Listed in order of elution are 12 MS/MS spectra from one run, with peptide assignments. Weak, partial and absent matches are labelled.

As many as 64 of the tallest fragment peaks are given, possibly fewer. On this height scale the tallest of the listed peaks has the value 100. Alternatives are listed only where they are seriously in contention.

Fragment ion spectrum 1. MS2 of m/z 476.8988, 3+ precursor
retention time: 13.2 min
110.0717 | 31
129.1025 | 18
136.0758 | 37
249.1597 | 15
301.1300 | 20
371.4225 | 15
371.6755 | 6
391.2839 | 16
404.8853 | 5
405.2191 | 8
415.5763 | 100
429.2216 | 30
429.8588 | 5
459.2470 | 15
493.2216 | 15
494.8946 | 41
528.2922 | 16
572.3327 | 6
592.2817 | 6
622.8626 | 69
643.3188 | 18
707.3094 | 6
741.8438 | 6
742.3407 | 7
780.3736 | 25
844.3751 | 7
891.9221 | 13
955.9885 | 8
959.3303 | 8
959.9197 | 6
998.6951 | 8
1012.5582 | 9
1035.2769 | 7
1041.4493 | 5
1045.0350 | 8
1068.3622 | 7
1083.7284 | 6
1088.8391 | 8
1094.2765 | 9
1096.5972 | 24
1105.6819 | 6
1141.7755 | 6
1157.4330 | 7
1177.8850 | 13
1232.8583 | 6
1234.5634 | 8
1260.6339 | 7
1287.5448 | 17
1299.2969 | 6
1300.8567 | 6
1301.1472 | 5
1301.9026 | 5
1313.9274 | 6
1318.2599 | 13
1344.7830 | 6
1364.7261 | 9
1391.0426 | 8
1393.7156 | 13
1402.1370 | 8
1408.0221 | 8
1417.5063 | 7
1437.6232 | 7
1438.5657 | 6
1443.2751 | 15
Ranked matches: no reliable match
Measured neutral mass: 1427.675 Da

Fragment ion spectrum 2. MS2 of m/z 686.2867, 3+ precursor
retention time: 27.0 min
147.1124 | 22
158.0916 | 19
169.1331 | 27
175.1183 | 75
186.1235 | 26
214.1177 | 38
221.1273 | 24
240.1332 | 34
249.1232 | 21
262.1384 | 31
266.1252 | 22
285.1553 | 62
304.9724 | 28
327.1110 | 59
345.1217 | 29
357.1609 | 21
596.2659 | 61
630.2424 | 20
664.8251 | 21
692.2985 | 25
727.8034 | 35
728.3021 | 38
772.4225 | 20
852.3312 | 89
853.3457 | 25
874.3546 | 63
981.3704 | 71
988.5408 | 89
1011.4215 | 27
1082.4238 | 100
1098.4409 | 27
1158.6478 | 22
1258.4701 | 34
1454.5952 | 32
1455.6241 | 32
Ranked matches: no peptide assigned
Measured neutral mass: 2055.838 Da

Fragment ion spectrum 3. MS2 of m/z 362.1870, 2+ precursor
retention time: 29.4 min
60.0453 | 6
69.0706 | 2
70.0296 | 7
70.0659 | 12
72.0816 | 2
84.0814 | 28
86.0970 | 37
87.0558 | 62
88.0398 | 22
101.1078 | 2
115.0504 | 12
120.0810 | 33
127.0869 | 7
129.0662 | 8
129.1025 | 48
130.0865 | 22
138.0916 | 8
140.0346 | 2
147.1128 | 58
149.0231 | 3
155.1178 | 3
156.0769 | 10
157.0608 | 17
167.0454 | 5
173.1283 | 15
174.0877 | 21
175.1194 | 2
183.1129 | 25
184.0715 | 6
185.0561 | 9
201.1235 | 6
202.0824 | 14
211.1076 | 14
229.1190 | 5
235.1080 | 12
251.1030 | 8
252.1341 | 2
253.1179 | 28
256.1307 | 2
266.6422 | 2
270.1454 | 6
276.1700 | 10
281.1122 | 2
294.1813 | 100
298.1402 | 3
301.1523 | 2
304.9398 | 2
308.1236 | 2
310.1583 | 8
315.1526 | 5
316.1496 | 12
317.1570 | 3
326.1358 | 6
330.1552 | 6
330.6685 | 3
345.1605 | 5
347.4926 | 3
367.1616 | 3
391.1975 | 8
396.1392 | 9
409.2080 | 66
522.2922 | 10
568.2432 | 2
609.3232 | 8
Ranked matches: {"SGGIDFK": "60%"}
Measured neutral mass: 722.359 Da
What each peak is:
147.1128: y1
294.1813: y2
409.2080: y3
522.2922: y4
202.0824: b3
129.1025: y1-H2O
130.0865: y1-NH3
276.1700: y2-H2O
391.1975: y3-H2O
310.1583: y6-NH3^2
184.0715: b3-H2O
60.0453: a1
174.0877: a3
87.0558: int(GG-CO)
115.0504: int(GG)
201.1235: int(ID-CO)
229.1190: int(ID)
84.0814: imm K-NH3
86.0970: imm L/I
88.0398: imm D
101.1078: imm K
120.0810: imm F

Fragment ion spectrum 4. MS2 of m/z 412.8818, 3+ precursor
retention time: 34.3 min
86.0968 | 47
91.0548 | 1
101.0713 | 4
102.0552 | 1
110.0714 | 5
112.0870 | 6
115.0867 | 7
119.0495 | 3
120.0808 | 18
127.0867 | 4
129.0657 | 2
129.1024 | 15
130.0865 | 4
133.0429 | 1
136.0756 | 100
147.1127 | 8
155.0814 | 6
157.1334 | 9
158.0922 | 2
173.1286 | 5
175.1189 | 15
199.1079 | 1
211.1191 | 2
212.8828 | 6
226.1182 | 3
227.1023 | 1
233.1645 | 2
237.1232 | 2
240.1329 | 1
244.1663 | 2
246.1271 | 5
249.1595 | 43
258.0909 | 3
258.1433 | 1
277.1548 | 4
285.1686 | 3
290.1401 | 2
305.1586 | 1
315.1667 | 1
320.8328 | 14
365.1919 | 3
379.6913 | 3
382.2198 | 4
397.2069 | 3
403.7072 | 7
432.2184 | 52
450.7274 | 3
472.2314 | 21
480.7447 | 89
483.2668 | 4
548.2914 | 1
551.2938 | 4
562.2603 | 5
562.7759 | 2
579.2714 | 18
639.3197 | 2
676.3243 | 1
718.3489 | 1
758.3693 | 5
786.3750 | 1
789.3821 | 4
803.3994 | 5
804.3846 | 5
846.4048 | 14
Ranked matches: none found
Measured neutral mass: 1235.624 Da

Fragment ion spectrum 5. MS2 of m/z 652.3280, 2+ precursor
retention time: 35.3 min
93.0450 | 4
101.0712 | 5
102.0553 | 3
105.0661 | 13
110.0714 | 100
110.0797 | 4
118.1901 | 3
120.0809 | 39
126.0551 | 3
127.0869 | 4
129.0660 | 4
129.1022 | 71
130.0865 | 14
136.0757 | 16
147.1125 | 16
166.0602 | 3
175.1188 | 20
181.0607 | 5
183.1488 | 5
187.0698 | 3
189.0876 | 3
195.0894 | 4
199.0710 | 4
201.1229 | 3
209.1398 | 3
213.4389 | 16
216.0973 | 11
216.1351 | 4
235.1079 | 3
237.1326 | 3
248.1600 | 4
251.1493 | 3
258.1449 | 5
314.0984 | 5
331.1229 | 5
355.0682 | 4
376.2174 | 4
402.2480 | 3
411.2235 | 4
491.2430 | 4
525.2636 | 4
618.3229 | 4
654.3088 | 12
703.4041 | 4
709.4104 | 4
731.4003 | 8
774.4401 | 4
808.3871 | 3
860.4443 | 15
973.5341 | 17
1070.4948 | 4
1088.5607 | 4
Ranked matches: {"SQDAQALVDGTAK": "95%"}
Modifications: none
Molecular formula: C53H90N16O22
Calculated mass: 1302.6416 Da
Organism: Dreissena polymorpha
Measured neutral mass: 1302.641 Da
What each peak is:
147.1125: y1
376.2174: y4
491.2430: y5
703.4041: y7
774.4401: y8
973.5341: y10
1088.5607: y11
216.0973: b2
331.1229: b3
129.1022: y1-H2O
130.0865: y1-NH3
201.1229: y2-NH3
199.0710: b2-NH3
314.0984: b3-NH3
101.0712: imm Q

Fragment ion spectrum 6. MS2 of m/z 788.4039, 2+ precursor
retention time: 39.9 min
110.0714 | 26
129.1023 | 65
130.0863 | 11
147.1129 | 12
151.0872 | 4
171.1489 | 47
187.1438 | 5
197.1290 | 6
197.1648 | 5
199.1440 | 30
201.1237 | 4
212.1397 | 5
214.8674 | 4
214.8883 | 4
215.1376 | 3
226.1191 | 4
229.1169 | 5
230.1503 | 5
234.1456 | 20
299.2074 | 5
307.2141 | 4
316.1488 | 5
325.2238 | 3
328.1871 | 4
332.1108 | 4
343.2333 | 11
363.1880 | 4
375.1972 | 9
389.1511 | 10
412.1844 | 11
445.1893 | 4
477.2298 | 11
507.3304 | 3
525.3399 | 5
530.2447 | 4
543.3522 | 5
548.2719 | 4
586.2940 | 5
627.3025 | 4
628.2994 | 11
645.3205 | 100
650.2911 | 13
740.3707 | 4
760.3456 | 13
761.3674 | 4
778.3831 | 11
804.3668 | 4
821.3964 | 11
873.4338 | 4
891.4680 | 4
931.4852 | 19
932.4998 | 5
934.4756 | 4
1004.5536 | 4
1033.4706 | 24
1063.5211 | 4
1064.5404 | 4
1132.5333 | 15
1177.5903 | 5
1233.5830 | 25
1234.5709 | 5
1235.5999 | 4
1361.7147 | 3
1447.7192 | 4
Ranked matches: unassigned
Measured neutral mass: 1574.793 Da

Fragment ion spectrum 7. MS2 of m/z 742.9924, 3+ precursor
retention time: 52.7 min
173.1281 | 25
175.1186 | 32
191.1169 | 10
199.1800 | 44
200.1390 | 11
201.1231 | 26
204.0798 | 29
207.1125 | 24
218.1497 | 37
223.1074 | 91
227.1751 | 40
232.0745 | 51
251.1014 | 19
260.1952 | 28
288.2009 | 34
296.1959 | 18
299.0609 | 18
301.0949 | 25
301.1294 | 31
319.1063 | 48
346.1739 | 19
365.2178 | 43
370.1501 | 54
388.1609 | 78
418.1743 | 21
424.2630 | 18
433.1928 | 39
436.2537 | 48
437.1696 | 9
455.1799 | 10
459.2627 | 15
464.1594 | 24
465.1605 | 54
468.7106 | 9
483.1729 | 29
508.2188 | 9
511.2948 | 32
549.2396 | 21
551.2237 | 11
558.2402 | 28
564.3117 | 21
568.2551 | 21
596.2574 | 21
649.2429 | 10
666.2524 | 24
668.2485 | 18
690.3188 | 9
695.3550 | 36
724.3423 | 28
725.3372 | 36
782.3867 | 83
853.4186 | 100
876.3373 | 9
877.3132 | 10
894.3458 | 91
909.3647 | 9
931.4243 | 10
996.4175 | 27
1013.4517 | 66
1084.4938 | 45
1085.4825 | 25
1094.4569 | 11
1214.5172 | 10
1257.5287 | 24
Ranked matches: not identified
Measured neutral mass: 2225.955 Da

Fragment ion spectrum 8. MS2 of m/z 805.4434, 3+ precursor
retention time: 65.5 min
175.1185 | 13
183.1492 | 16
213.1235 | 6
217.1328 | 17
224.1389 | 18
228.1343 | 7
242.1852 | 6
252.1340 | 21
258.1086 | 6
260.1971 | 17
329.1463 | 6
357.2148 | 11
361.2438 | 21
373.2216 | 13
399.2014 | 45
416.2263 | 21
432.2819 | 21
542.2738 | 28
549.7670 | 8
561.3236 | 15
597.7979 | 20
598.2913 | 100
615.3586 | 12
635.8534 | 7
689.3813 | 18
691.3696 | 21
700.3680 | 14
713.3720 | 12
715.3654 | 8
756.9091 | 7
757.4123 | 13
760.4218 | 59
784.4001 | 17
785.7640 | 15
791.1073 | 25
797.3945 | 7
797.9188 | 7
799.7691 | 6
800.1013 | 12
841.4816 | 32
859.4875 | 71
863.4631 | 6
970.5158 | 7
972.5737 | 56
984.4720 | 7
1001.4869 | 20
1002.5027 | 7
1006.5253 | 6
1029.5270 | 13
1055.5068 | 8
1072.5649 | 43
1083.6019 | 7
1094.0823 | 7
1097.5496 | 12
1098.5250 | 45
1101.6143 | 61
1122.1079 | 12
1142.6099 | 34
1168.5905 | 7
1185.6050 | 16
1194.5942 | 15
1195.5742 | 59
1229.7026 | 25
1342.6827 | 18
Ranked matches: unidentified
Measured neutral mass: 2413.308 Da

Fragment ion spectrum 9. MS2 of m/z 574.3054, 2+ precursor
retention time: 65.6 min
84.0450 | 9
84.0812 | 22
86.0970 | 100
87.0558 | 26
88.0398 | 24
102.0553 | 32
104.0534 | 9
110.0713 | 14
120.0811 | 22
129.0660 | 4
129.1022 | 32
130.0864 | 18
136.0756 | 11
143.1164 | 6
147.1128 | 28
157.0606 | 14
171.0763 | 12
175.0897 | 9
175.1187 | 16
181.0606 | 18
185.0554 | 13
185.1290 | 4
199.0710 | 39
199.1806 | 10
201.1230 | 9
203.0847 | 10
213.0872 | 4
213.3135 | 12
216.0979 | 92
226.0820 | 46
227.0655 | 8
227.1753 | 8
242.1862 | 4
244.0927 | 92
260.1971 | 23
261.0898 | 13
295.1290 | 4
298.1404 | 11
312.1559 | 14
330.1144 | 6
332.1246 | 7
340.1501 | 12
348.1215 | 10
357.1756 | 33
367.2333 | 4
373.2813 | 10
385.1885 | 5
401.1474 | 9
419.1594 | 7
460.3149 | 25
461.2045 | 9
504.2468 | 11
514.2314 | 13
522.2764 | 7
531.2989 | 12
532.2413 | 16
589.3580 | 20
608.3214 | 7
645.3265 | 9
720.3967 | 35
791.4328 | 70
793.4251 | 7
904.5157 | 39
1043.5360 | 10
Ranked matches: {"NELAIESMLK": "85%"}
Modifications: none
Molecular formula: C49H86N12O17S
Calculated mass: 1146.5955 Da
Organism: Dreissena polymorpha
Measured neutral mass: 1146.596 Da
What each peak is:
147.1128: y1
260.1971: y2
720.3967: y6
791.4328: y7
904.5157: y8
244.0927: b2
357.1756: b3
129.1022: y1-H2O
130.0864: y1-NH3
242.1862: y2-H2O
226.0820: b2-H2O
227.0655: b2-NH3
340.1501: b3-NH3
87.0558: a1
216.0979: a2
185.1290: int(LA)
330.1144: int(ESM-H2O)
348.1215: int(ESM)
461.2045: int(IESM)
84.0450: imm E-H2O
84.0812: imm K-NH3
86.0970: imm L/I
102.0553: imm E
104.0534: imm M

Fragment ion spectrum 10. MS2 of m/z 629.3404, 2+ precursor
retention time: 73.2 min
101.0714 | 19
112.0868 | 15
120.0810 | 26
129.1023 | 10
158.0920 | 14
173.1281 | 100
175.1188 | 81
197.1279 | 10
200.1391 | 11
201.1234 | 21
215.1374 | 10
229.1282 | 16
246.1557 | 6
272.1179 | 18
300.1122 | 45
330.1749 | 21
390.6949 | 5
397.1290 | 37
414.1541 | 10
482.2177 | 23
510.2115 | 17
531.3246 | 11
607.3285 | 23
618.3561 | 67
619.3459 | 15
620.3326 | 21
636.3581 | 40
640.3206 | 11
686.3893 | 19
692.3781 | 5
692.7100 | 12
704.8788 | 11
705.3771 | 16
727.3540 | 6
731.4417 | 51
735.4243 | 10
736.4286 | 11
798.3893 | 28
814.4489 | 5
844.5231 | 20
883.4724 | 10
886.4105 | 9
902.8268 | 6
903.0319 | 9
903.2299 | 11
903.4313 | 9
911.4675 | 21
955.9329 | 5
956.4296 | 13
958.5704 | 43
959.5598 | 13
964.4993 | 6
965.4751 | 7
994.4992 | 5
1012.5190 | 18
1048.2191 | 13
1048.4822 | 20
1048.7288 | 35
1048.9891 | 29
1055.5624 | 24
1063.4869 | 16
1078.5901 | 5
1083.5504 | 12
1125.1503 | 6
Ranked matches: none found
Measured neutral mass: 1256.666 Da

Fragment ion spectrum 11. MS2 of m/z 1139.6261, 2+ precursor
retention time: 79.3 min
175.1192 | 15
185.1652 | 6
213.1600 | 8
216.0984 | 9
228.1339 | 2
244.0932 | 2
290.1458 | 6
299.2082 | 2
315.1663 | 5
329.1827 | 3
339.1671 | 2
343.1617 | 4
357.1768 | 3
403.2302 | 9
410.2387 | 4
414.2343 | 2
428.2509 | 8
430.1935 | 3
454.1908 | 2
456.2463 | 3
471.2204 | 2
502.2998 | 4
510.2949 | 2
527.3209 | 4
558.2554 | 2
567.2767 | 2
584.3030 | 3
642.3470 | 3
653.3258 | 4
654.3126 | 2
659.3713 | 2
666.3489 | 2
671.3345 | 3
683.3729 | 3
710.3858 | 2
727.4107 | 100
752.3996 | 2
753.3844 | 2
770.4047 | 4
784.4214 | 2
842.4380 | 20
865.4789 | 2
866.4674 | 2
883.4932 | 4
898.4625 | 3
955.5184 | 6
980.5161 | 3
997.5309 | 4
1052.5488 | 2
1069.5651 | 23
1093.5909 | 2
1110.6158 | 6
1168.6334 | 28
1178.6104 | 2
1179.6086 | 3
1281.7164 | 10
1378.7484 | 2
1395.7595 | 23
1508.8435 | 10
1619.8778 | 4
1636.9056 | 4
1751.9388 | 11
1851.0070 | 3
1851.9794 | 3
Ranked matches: {"DLKAQNIIGTNIVTKIHEDR": "85%"}
Modifications: none
Molecular formula: C98H168N30O32
Calculated mass: 2277.2441 Da
Organism: Dreissena polymorpha
Measured neutral mass: 2277.238 Da
What each peak is:
175.1192: y1
290.1458: y2
898.4625: y7
997.5309: y8
1110.6158: y9
1851.0070: y16
428.2509: b4
1168.6334: b11
1281.7164: b12
980.5161: y8-NH3
1093.5909: y9-NH3
410.2387: b4-H2O
653.3258: b6-NH3
329.1827: int(TNI)

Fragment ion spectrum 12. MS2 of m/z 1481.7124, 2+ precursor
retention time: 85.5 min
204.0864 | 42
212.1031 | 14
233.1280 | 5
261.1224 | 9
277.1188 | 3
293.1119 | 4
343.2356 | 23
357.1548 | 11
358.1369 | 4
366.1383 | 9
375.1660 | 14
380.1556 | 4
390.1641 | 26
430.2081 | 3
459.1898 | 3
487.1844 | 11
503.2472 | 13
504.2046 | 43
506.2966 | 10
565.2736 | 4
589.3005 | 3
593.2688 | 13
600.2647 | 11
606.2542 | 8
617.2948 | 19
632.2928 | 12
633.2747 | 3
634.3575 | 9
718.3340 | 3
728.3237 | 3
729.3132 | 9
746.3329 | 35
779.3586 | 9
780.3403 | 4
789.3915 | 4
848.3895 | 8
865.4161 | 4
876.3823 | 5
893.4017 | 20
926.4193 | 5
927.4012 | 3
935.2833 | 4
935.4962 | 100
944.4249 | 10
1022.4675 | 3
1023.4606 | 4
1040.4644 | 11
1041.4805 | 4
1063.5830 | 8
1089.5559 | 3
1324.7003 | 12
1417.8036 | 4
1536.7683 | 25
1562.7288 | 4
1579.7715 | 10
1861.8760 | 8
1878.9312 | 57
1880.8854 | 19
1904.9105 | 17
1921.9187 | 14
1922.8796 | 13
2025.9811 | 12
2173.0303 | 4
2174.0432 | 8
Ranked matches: no peptide assigned
Measured neutral mass: 2961.410 Da

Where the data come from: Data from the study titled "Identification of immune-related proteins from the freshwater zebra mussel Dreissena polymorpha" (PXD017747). The sample was taken from Dreissena polymorpha. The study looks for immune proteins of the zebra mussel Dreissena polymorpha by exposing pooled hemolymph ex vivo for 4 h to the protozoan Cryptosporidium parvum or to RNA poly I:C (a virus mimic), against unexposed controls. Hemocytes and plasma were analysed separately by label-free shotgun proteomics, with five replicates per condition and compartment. Protease used: trypsin. Instrument of acquisition: Q Exactive HF.